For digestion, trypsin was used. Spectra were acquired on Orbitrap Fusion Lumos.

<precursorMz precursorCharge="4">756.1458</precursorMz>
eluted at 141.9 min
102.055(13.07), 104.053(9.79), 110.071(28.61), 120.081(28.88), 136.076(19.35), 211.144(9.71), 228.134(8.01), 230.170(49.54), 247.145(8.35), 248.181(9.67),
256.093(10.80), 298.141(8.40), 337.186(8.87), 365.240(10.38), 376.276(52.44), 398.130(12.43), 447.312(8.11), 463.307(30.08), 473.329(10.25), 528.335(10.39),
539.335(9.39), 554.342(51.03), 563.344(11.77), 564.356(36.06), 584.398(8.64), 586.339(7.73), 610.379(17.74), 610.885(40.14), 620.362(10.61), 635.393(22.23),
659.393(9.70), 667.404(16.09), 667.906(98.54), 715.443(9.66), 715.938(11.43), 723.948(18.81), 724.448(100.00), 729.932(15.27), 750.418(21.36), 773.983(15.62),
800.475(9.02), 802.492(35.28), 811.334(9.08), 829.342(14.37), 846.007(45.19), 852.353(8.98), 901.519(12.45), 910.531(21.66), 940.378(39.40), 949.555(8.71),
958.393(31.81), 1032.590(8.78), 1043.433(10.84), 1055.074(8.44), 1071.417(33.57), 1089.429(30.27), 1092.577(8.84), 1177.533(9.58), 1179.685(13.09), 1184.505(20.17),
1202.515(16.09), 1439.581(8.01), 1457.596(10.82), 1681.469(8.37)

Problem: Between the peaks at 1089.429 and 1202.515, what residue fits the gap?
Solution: The interval measures 113.086 and matches leucine or isoleucine (L/I), residue mass 113.084.

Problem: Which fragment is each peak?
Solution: 376.276 y1, 463.307 y2, 564.356 y3, 635.393 y4, 750.418 y5, 554.342 y6²⁺, 610.885 y7²⁺, 667.906 y8²⁺, 724.448 y9²⁺, 773.983 y10²⁺, 802.492 y11²⁺, 846.007 y12²⁺, 910.531 y13²⁺, 1032.590 y15²⁺, 829.342 b7, 958.393 b8, 1089.429 b9, 1202.515 b10, 659.393 y8-NH3²⁺, 715.443 y9-H2O²⁺, 715.938 y9-NH3²⁺, 901.519 y13-H2O²⁺, 398.130 b4-H2O, 811.334 b7-H2O, 940.378 b8-H2O, 1071.417 b9-H2O, 1184.505 b10-H2O, 1457.596 b13-H2O, 102.055 a1, 228.134 int(IN), 104.053 immonium M, 110.071 immonium H, 136.076 immonium Y, 230.170 cleaved tag

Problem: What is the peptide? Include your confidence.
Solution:
* EGNDLYHEMIESGVINLK[+229.1629]DATSK[+229.1629]	high, 99%

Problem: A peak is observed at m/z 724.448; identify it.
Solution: The annotation at m/z 724.448 is y9²⁺, which stands for the last 9 residues (INLKDATSK), charge 2+.

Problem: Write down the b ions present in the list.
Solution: b7, b8, b9 and b10.

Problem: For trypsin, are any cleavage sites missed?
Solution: missed=1; after K18.

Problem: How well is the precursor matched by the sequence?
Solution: Using the theoretical m/z of 756.1455, one obtains an error of +0.3 ppm.